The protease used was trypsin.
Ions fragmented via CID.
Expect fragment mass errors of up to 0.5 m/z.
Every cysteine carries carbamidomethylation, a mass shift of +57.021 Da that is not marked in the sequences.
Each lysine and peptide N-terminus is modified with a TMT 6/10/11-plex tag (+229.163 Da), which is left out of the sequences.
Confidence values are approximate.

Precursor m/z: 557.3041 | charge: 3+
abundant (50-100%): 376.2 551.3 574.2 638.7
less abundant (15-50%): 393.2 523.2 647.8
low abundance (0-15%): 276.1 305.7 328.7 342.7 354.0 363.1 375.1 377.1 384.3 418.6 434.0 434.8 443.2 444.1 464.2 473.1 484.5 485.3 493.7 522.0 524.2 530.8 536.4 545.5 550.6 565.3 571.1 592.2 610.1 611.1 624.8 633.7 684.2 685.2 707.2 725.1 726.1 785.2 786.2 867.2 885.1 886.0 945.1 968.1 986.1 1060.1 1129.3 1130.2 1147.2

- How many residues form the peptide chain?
  Number of residues: 10.

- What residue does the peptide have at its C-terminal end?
  K = lysine.

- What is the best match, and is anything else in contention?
  1. INNITCDSFK, 0.99

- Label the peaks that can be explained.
  305.7 y3++
342.7 b4++
363.1 y4++
376.2 y1
377.1 y1 iso1
393.2 b5++
434.0 y5-H2O++
443.2 y5++
464.2 b6-H2O++
473.1 b6++
484.5 y6-H2O++
493.7 y6++
523.2 y2
524.2 y2 iso1
530.8 b7++
551.3 precursor-H2O+++
565.3 b8-H2O++
571.1 b3
574.2 b8++
610.1 y3
611.1 y3 iso1
638.7 b9-H2O++
647.8 b9++
684.2 b4
685.2 b4 iso1
707.2 y4-H2O
725.1 y4
726.1 y4 iso1
785.2 b5
786.2 b5 iso1
885.1 y5
886.0 y5 iso1
986.1 y6
1129.3 b8-H2O
1130.2 b8-H2O iso1

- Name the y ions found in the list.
  y1, y2, y3, y4, y5 and y6.